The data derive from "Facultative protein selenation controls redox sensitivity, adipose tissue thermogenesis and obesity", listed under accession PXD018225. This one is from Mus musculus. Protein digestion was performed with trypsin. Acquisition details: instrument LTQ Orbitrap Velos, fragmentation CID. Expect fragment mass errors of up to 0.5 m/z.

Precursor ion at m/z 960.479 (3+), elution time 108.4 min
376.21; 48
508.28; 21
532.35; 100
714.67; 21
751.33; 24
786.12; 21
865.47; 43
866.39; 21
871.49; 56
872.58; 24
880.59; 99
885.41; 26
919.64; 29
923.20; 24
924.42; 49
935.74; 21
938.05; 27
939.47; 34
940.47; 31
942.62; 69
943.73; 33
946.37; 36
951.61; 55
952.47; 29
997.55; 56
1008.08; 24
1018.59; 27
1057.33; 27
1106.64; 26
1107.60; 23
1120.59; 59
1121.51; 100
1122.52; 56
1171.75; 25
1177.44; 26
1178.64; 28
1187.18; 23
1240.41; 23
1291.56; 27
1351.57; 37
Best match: (tmt)-EIYDDLQ(deam)ALHTDDPLTWDYVAR
Match probability: 0.40
Alternatives: another sequence or form 0.60
Precursor neutral mass: 2878.415 Da
Annotated peaks:
b13++: 880.59
y9: 1120.59
b13-H2O++: 871.49
y16++: 951.61
b5: 865.47
b8: 1178.64
b9: 1291.56
y17++: 1008.08
b5 isotope: 866.39
y4: 508.28
y13-H2O++: 786.12